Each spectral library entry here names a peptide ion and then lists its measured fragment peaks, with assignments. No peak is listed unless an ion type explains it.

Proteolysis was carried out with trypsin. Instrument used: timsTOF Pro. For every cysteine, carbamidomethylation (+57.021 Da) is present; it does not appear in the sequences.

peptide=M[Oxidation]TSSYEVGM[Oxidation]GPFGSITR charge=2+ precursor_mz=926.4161
249.09	7	b2
276.16	6	y2
336.12	13	b3
405.14	9	b4-H2O
533.30	28	y5
558.22	5	a5
586.21	8	b5
697.25	9	b6-H2O
715.26	16	b6
758.86	5	y14++
777.43	17	y7
796.32	25	b7-H2O
814.33	5	b7
834.44	26	y8
917.41	9	parent-H2O++
974.50	12	y10-CH4SO
981.48	9	y9
1038.50	60	y10
1137.57	26	y11
1266.61	5	y12
1267.61	6	y12 isotope
1429.68	20	y13
1585.75	19	y15-H2O
1851.82	100	parent
Conf.: confident

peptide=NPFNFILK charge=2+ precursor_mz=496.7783
260.19	26	y2
341.16	8	b3-H2O
342.14	13	b3-NH3
359.17	34	b3
373.28	14	y3
409.19	22	int(FNF)
488.28	8	int(NFIL)
506.24	22	int(PFNF)
520.35	34	y4
602.27	23	b5-H2O
619.32	26	int(PFNFI)
620.28	8	b5
634.39	100	y5
781.46	70	y6
878.51	25	y7
Conf.: confident

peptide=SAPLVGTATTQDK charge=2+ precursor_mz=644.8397
211.14	2	int(PL)
256.13	4	b3
310.21	4	int(PLV)
341.22	5	a4
345.14	2	int(TQD)
351.20	4	b4-H2O
367.23	2	int(PLVG)
369.21	5	b4
372.19	2	y3-H2O
373.17	1	y3-NH3
390.20	2	y3
440.28	3	a5
468.28	7	b5
491.24	8	y4
574.28	1	y5-H2O
575.26	2	y5-NH3
592.29	18	y5
663.33	15	y6
746.37	4	y7-H2O
764.37	16	y7
803.38	9	y8-H2O
821.40	100	y8
902.46	10	y9-H2O
920.46	70	y9
1016.52	1	y10-NH3
1033.55	11	y10
1112.59	7	y11-H2O
1130.60	52	y11
Conf.: confident

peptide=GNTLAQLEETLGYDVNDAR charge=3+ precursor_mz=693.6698
246.16	9	y2
386.21	6	b4
400.22	6	int(NTLA)
449.20	9	int(LGYD)
475.22	23	y4
574.29	17	y5
680.37	12	b7-H2O
689.32	56	y6
852.38	8	y7
909.40	100	y8
1022.49	8	y9
1039.51	11	b10-H2O
1123.55	7	y10
Conf.: confident

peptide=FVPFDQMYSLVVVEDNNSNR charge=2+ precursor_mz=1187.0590
376.19	2	y3
491.26	1	b4
510.20	1	int(QMYS)
619.26	2	int(PFDQM)
719.30	2	y6
734.35	1	b6
848.35	13	y7
865.39	3	b7
947.43	1	y8
1028.45	1	b8
1046.49	12	y9
1178.06	1	parent-H2O++
1327.63	2	b11
1328.65	2	y12-NH3
1345.66	2	y12
1426.69	4	b12
2126.98	61	y18
2373.10	100	parent
Conf.: confident